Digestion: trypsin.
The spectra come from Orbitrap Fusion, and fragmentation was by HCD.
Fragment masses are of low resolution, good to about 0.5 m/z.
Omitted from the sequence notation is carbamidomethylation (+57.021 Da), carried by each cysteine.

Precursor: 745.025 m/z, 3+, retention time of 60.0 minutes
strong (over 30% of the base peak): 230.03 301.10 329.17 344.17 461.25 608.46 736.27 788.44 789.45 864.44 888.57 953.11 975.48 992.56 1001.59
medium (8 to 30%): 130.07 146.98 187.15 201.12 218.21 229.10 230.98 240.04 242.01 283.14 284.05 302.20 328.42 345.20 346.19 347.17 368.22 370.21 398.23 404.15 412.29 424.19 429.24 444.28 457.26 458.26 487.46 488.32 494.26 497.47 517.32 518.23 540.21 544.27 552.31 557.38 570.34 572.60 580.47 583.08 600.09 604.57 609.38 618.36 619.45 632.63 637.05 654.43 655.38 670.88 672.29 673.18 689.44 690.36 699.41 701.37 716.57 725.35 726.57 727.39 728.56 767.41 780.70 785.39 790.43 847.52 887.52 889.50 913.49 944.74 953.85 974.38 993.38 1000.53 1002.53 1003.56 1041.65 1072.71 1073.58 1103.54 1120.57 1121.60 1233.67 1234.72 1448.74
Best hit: GGDVPMDLSQLQQQQFDQAK
Match probability: 0.99
Elemental formula: C94H149N27O34S; Backbone bonds with an ion: 13 of 19; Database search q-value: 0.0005; Termini: one end was not made by the enzyme; Stretches of unproven order: G1-D3, P5-D7, S9-Q10, A19-K20
Matched peaks:
130.07,y1-NH3
201.12,y2-NH3
218.21,y2
230.03,b3
329.17,b4
346.19,y3
398.23,a5
444.28,y4-NH3
461.25,y4
557.38,b11++ or b6
608.46,y5
609.38,y5 iso1
672.29,b7
673.18,b7 iso1
725.35,y12++
736.27,y6
785.39,b8
864.44,y7
953.11,y16++
975.48,y8-NH3
992.56,y8
993.38,y8 iso1
1000.53,b10
1103.54,y9-NH3
1120.57,y9
1121.60,y9 iso1
1233.67,y10
1234.72,y10 iso1
1448.74,y12